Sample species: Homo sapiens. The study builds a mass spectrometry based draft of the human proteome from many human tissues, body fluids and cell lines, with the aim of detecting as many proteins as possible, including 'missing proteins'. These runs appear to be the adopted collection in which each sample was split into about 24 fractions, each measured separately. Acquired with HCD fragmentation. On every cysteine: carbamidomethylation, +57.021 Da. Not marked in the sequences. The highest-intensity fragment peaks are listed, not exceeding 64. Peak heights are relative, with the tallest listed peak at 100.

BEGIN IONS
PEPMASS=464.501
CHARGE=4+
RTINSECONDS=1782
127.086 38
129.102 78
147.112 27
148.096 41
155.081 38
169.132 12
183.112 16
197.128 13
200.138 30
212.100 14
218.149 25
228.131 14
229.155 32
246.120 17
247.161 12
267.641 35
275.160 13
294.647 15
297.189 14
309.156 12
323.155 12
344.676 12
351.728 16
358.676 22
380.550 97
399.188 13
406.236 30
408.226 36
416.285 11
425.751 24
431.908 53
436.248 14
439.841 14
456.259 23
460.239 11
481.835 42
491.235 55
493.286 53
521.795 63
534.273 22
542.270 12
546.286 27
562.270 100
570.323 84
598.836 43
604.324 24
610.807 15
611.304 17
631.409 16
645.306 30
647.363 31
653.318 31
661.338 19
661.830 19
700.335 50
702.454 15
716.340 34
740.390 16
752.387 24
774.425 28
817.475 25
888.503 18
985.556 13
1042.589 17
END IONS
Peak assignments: 127.086 internal-PG-CO, 129.102 y1-H2O, 147.112 y1, 155.081 internal-PG, 200.138 y2-H2O, 212.100 internal-GPG, 218.149 y2, 246.120 b5^2, 309.156 internal-PGPG, 351.728 y7^2, 358.676 b8^2, 380.550 y12^3, 416.285 y4, 431.908 y14^3, 436.248 y9-NH3^2, 460.239 p-NH3^4, 491.235 b5, 493.286 y10^2, 521.795 y11^2, 534.273 a6, 562.270 b6, 570.323 y12^2, 598.836 y13^2, 631.409 y6, 647.363 y14^2, 702.454 y7, 716.340 b8, 817.475 y8, 888.503 y9, 985.556 y10, 1042.589 y11
Top hit: APQHGAPGPGPADASKVVAK
ID confidence: 0.99
Competing matches: none found
PTMs: none
Organism: Homo sapiens
Precursor neutral mass: 1853.975 Da
Residues whose order the peaks leave open: A1-G5, S15-K16